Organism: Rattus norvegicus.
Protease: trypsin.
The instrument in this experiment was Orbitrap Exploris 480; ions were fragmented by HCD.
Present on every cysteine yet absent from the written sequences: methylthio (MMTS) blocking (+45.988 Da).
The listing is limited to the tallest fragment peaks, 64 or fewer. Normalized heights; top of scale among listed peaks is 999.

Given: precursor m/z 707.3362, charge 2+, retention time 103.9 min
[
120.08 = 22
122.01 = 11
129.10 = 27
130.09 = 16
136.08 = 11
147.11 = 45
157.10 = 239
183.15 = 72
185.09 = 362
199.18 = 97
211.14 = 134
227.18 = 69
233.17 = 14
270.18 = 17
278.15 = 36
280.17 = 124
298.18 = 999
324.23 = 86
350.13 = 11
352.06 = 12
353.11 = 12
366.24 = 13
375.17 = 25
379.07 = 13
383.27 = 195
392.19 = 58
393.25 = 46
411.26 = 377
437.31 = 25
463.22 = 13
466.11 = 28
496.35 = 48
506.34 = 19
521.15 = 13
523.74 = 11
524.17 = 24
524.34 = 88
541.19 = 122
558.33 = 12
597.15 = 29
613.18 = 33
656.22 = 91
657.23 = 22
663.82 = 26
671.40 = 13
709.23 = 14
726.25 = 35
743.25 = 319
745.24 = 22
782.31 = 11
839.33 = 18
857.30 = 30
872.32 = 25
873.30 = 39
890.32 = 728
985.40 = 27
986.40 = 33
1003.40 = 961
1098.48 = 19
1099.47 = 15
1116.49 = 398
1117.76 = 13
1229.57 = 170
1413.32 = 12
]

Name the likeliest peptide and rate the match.
SPLIIFSDCNMK
Confidence: 99%
Also possible: -

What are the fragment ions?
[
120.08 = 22 [immonium F]
122.01 = 11 [unknown]
129.10 = 27 [y1-H2O+]
130.09 = 16 [y1-NH3+]
136.08 = 11 [unknown]
147.11 = 45 [y1+]
157.10 = 239 [a2+]
183.15 = 72 [internal-PL-CO]
185.09 = 362 [b2+]
199.18 = 97 [internal-LI-CO]
211.14 = 134 [internal-PL]
227.18 = 69 [internal-LI]
233.17 = 14 [unknown]
270.18 = 17 [a3+]
278.15 = 36 [y2+]
280.17 = 124 [b3-H2O+]
298.18 = 999 [b3+]
324.23 = 86 [internal-PLI]
350.13 = 11 [internal-FSD]
352.06 = 12 [internal-SDC]
353.11 = 12 [unknown]
366.24 = 13 [unknown]
375.17 = 25 [y3-NH3+]
379.07 = 13 [internal-DCN]
383.27 = 195 [a4+]
392.19 = 58 [y3+]
393.25 = 46 [b4-H2O+]
411.26 = 377 [b4+]
437.31 = 25 [internal-PLII]
463.22 = 13 [internal-IFSD]
466.11 = 28 [internal-SDCN]
496.35 = 48 [a5+]
506.34 = 19 [b5-H2O+]
521.15 = 13 [unknown]
523.74 = 11 [unknown]
524.17 = 24 [y4-NH3+]
524.34 = 88 [b5+]
541.19 = 122 [y4+]
558.33 = 12 [unknown]
597.15 = 29 [unknown]
613.18 = 33 [unknown]
656.22 = 91 [y5+]
657.23 = 22 [unknown]
663.82 = 26 [y11++]
671.40 = 13 [unknown]
709.23 = 14 [unknown]
726.25 = 35 [unknown]
743.25 = 319 [y6+]
745.24 = 22 [unknown]
782.31 = 11 [unknown]
839.33 = 18 [unknown]
857.30 = 30 [unknown]
872.32 = 25 [unknown]
873.30 = 39 [y7-NH3+]
890.32 = 728 [y7+]
985.40 = 27 [y8-H2O+]
986.40 = 33 [y8-H2O+ M+1]
1003.40 = 961 [y8+]
1098.48 = 19 [y9-H2O+]
1099.47 = 15 [y9-NH3+]
1116.49 = 398 [y9+]
1117.76 = 13 [unknown]
1229.57 = 170 [y10+]
1413.32 = 12 [unknown]
]

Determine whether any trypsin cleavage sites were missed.
No.

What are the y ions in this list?
y1, y2, y3, y4, y5, y6, y7, y8, y9, y10 and y11.

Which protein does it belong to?
4-trimethylaminobutyraldehyde dehydrogenase (Aldh9a1, Q9JLJ3), residues 259 to 270.

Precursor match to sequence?
Calc. m/z 707.3324, error +5.4 ppm.